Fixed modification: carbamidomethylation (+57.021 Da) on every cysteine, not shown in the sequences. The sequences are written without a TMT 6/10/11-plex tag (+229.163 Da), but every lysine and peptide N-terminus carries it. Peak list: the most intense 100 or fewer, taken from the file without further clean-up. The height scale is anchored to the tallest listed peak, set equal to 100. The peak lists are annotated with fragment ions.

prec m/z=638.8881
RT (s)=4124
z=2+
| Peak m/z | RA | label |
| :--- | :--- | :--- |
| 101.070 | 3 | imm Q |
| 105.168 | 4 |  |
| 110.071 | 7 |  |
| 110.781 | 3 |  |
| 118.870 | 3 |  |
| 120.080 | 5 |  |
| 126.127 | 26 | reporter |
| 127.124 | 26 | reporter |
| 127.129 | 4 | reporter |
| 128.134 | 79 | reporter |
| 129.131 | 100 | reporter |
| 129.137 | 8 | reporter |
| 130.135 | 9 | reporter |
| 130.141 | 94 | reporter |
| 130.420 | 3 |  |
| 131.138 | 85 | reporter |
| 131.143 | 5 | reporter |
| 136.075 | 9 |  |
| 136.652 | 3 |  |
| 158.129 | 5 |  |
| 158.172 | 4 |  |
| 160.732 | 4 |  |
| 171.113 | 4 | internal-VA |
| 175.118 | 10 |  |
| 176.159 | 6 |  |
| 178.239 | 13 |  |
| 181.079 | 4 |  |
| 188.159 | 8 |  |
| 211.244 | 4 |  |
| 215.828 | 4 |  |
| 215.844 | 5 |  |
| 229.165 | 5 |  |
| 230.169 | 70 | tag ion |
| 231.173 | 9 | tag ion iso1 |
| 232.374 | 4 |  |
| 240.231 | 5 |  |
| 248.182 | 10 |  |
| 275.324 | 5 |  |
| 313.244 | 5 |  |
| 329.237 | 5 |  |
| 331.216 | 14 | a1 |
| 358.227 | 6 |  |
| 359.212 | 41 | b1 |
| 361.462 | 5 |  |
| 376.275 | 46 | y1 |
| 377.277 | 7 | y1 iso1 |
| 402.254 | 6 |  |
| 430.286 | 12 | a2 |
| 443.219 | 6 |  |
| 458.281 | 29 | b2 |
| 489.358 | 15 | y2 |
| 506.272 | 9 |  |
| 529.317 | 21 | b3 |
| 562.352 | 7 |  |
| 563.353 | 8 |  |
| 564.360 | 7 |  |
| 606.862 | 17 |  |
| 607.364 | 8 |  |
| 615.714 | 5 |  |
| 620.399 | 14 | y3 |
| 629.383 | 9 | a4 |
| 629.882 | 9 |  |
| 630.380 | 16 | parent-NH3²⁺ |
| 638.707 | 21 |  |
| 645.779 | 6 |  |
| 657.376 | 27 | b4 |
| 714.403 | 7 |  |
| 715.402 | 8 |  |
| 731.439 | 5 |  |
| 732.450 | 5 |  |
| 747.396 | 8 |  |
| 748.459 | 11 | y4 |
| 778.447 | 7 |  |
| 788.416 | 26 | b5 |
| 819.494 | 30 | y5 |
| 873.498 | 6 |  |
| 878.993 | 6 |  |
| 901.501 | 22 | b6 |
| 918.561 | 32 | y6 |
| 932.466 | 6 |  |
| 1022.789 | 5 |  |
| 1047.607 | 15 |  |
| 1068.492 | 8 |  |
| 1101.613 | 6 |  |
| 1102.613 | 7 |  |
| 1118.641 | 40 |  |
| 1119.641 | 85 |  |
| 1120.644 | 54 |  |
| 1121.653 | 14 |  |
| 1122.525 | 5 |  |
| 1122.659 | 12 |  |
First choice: EVAQMLK
P(correct): 99%
Mods: only the fixed ones | Calculated monoisotopic mass: 1275.7626 Da | Error: -0.8 ppm | Cleavages seen: 6 of 6 | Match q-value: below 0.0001 | Protein: Tensin 1 (TNS1, A0ABI7Y9K7) | Position in protein: 188-194 | Precursor neutral mass: 1275.762 Da | Order not fixed by the main ion series: none

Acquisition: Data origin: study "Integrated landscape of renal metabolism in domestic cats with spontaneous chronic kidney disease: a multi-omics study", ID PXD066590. Species: Felis catus. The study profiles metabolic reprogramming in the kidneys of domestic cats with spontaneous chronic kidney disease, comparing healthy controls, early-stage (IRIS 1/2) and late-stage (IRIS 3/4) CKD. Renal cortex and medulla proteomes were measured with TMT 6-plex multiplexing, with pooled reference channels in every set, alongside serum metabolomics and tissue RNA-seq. Recorded for this sample: material: kidney cortex. Enzyme used for proteolysis: trypsin. The instrument was Orbitrap Fusion Lumos.